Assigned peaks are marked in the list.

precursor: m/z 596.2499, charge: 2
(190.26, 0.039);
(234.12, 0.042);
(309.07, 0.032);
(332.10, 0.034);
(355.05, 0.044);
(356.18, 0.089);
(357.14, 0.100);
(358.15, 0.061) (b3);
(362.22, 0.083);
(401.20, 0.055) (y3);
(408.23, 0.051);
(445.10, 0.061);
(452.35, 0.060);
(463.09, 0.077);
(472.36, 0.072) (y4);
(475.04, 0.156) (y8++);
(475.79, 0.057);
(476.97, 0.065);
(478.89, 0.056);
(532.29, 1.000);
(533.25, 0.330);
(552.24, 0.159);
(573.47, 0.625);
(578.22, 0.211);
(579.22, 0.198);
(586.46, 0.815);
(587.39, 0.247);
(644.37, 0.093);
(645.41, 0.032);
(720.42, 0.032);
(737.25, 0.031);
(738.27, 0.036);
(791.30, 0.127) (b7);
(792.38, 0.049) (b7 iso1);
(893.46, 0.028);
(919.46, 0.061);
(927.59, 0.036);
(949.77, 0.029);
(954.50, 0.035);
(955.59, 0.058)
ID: LEDC[Carbamidomethyl]SDAPER
Confidence: fairly high
Modified residues: carbamidomethylation on C4
Theoretical neutral mass: 1190.4874 Da
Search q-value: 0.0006
Species: Mus musculus
Neutral mass: 1190.485 Da
Residues whose order the peaks leave open: L1-E2, C4-D6, P8-R10

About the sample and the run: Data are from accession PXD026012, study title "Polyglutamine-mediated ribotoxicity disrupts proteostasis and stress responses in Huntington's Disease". The study's record names Homo sapiens and Mus musculus. Sample details: method: CID, ion trap MS/MS peak list (MaxQuant). The sample was digested using trypsin. Low-resolution MS/MS; allow 0.5 m/z on fragment masses.